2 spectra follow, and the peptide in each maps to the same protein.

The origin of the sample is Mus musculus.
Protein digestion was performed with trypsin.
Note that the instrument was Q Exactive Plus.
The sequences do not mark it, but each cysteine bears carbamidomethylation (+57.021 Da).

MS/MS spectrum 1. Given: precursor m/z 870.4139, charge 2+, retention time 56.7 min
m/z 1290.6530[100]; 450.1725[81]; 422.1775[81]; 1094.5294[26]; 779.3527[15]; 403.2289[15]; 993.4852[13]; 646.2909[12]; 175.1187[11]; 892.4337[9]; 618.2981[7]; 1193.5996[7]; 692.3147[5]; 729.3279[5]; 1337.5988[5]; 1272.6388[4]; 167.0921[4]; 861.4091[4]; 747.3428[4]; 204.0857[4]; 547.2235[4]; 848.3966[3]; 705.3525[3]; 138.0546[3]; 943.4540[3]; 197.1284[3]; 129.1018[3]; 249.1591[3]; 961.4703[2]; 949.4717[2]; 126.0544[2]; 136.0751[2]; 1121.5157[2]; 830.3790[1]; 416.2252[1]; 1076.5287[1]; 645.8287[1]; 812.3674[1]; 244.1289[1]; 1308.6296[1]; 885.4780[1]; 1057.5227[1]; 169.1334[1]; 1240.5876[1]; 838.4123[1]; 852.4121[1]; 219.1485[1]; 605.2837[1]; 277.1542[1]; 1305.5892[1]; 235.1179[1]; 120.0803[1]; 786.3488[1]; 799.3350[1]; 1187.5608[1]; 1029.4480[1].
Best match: (pyro)-QGSGHPVTTISSSDVER
Reliability: high, 99%
Lower-ranked matches: none close
Ion assignments: 1290.6530 -> y12 | 450.1725 -> b5 | 422.1775 -> a5 | 1094.5294 -> y10 | 779.3527 -> y7 | 403.2289 -> y3 | 993.4852 -> y9 | 646.2909 -> b7 | 175.1187 -> y1 | 892.4337 -> y8 | 618.2981 -> a7 | 1193.5996 -> y11 | 692.3147 -> y6 | 729.3279 -> b8-H2O | 1337.5988 -> b14 | 1272.6388 -> y12-H2O | 861.4091 -> precursor-H2O 2+ | 747.3428 -> b8 | 547.2235 -> b6 | 848.3966 -> b9 | 705.3525 -> y13-H2O 2+ | 943.4540 -> b10-H2O | 197.1284 -> PV internal | 961.4703 -> b10 | 830.3790 -> b9-H2O | 1076.5287 -> y10-H2O | 645.8287 -> y12 2+ | 169.1334 -> PV-CO internal | 605.2837 -> y5 | 235.1179 -> HP internal

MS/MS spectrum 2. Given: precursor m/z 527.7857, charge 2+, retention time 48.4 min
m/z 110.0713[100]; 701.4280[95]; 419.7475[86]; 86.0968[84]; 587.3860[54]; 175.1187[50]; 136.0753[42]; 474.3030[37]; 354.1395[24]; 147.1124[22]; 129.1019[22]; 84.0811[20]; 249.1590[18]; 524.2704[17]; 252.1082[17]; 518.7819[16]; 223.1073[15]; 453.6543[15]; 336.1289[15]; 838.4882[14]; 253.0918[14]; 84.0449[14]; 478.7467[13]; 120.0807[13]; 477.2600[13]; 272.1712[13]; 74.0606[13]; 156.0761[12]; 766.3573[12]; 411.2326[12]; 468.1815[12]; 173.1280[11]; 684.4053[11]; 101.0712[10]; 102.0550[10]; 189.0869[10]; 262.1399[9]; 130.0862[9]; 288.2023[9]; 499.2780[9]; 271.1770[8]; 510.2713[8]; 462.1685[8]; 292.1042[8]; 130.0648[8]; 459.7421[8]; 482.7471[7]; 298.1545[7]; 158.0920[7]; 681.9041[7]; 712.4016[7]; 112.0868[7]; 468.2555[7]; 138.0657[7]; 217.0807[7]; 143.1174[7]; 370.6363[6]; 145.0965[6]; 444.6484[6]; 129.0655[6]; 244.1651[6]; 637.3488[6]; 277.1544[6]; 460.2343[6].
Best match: TDHNLSVLR
Reliability: high, 99%
Lower-ranked matches: none close
Ion assignments: 110.0713 -> H immonium | 701.4280 -> y6 | 419.7475 -> y7 2+ | 86.0968 -> L/I immonium | 587.3860 -> y5 | 175.1187 -> y1 | 474.3030 -> y4 | 354.1395 -> b3 | 252.1082 -> HN internal | 518.7819 -> precursor-H2O 2+ | 336.1289 -> b3-H2O | 838.4882 -> y7 | 253.0918 -> DH internal | 477.2600 -> y8 2+ | 74.0606 -> a1 | 411.2326 -> y7-NH3 2+ | 468.1815 -> b4 | 684.4053 -> y6-NH3 | 189.0869 -> a2 | 288.2023 -> y2 | 271.1770 -> y2-NH3 | 158.0920 -> y1-NH3 | 112.0868 -> R-NH3 immonium | 468.2555 -> y8-H2O 2+ | 217.0807 -> b2

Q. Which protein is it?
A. Protein mono-ADP-ribosyltransferase PARP12 (Parp12, Q8BZ20).

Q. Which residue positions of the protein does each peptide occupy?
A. TDHNLSVLR (129-137), QGSGHPVTTISSSDVER (404-420).

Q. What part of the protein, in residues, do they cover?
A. Sequence coverage: 26/711 residues, 4%.